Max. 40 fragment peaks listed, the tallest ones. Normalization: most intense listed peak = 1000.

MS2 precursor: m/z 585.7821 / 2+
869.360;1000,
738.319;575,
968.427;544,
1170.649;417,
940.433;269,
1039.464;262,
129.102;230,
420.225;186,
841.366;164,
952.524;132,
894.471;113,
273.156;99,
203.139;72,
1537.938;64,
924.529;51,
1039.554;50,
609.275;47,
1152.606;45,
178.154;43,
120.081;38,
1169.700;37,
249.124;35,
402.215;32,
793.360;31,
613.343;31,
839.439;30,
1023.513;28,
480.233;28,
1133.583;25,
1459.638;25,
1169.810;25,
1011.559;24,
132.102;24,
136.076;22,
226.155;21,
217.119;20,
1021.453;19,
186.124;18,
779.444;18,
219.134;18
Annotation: y1 (132.102), y2 (203.139), b4 (480.233), b5 (609.275), b6 (738.319), a7 (841.366), b7 (869.360), a8 (940.433), b8 (968.427), b9-H2O (1021.453), b9 (1039.464)
Top candidate: REGHEEMVAL
ID confidence: 99%
Modified residues: none
Calculated monoisotopic mass: 1169.5499 Da
Bond coverage: 6 of 9
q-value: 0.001
Stretches of unproven order: R1-H4

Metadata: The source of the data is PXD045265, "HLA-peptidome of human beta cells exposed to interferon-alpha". Organism of origin: Homo sapiens. Immunopeptidomics of the human ECN90 beta-cell line, resting or exposed to interferon-alpha, to see how the cytokine changes the HLA class I peptide repertoire. Only interferon-alpha-treated runs are present in this subset, with biological replicates split into odd and even HPLC fractions. Experimental condition: strain: ECN90 beta-cell line; material: pancreatic beta cells; treatment: interferon-alpha; fraction: odd HPLC fractions pool. Was there a digestion step? No, the peptides were measured without protease treatment. Tandem mass spectra were obtained on Q Exactive HF.